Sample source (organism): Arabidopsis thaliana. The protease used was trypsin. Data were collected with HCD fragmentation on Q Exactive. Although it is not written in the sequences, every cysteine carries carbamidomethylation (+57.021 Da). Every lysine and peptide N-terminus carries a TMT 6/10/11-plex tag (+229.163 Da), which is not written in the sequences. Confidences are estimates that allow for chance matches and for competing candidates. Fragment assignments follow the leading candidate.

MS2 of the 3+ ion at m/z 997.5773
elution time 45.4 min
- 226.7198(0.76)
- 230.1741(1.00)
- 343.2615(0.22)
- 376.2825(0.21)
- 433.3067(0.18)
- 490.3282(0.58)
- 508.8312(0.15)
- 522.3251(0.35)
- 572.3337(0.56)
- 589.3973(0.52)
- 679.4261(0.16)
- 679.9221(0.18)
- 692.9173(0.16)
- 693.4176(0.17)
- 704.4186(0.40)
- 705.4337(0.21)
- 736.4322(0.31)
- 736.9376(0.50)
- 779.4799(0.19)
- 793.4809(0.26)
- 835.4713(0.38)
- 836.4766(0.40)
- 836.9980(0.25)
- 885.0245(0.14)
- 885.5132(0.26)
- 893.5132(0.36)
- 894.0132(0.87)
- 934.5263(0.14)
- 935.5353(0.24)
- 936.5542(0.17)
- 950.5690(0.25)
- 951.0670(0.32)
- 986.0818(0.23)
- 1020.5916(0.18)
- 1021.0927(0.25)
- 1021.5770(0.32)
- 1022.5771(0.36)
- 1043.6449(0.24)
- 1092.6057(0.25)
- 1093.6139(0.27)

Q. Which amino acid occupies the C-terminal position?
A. Lysine (K)

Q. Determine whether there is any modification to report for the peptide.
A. No, nothing to report.

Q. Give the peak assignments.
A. y1 +K = 376.2825, y2 +G = 433.3067, y3 +G = 490.3282, y4 +V = 589.3973, y5 +D = 704.4186, y6 +M = 835.4713, y7 +V = 934.5263, y8 +S = 1021.5770, y9 +A = 1092.6057, b1 +L = 343.2615, b3 +ND = 572.3337, b5 +NK = 1043.6449, b5(2+) = 522.3251, b8(2+) +PPF = 692.9173, b9(2+) +S = 736.4322, b12(2+) +ISN = 893.5132, b15-NH3(2+) = 1020.5916, whole tag = 230.1741, b8(2+) isotope = 693.4176, y5 isotope = 705.4337, b9(2+) isotope = 736.9376, y6 isotope = 836.4766, b15-NH3(2+) isotope = 1021.0927, y8 isotope = 1022.5771, y9 isotope = 1093.6139

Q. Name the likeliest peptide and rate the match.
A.
#1 LNDNKPPFSISNIASVMDVGGK, 0.99

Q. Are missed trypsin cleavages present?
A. No missed sites.

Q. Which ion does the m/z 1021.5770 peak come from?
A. m/z 1021.5770 corresponds to y8, i.e. the last 8 residues (SVMDVGGK), charge 1+.